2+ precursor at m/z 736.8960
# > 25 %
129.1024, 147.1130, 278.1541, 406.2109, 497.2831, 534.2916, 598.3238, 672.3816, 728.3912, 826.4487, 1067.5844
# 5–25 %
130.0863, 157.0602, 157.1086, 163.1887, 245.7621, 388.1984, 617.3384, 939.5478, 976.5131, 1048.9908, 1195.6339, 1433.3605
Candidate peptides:
- RKPDTVEIQQMK (99%)
Chemical formula: C62H109N19O20S | Calculated mass: 1471.7817 Da | Explained intensity: 80% | Neutral mass: 1471.777 Da
Annotated peaks: y1-H2O+ 129.1024, y1-NH3+ 130.0863, y1+ 147.1130, y2+ 278.1541, y3-H2O+ 388.1984, y3+ 406.2109, b4+ 497.2831, b9++ 534.2916, b5+ 598.3238, prec-NH3++ 728.3912, b7+ 826.4487, y8+ 976.5131, b9+ 1067.5844, b10+ 1195.6339

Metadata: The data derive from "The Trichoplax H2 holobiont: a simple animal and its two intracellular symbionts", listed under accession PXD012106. Species: Trichoplax sp. H2. Enzymatic digestion was performed using trypsin. MS2 spectra: HCD, acquired on Q Exactive.